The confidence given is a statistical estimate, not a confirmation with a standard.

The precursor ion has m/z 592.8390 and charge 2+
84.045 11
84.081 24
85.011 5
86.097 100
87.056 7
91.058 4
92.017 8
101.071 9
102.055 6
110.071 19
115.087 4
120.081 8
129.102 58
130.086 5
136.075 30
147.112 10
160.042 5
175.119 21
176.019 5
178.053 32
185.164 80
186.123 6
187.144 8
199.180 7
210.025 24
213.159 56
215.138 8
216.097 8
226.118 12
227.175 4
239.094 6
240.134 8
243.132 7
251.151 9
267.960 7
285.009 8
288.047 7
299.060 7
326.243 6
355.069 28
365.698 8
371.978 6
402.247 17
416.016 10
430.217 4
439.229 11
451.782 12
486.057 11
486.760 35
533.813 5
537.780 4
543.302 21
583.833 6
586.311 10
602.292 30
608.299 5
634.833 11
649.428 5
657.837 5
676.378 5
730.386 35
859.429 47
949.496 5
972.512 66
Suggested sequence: VIIEKYYTR
Probability correct: 99%
Mods: none | Precursor mass error: +2.8 ppm | Explained intensity: 59% | Cleavages seen: 7 of 8
Labelled peaks:
84.045 11 immonium E-H2O
84.081 24 immonium K-NH3
85.011 5 ?
86.097 100 immonium L/I
87.056 7 ?
91.058 4 ?
92.017 8 ?
101.071 9 ?
102.055 6 immonium E
110.071 19 ?
115.087 4 ?
120.081 8 ?
129.102 58 ?
130.086 5 ?
136.075 30 immonium Y
147.112 10 ?
160.042 5 ?
175.119 21 y1+
176.019 5 ?
178.053 32 ?
185.164 80 a2+
186.123 6 ?
187.144 8 ?
199.180 7 II-CO internal
210.025 24 ?
213.159 56 b2+
215.138 8 IE-CO internal
216.097 8 ?
226.118 12 ?
227.175 4 II internal
239.094 6 ?
240.134 8 ?
243.132 7 IE internal
251.151 9 ?
267.960 7 ?
285.009 8 ?
288.047 7 ?
299.060 7 ?
326.243 6 b3+
355.069 28 ?
365.698 8 y5++
371.978 6 ?
402.247 17 ?
416.016 10 ?
430.217 4 y6++
439.229 11 y3+
451.782 12 ?
486.057 11 ?
486.760 35 y7++
533.813 5 ?
537.780 4 ?
543.302 21 y8++
583.833 6 prec-H2O++
586.311 10 ?
602.292 30 y4+
608.299 5 ?
634.833 11 ?
649.428 5 ?
657.837 5 ?
676.378 5 ?
730.386 35 y5+
859.429 47 y6+
949.496 5 ?
972.512 66 y7+

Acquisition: Species in the dataset: Homo sapiens and Mus musculus. Protein cleavage by trypsin. What were the spectra measured on? Q Exactive.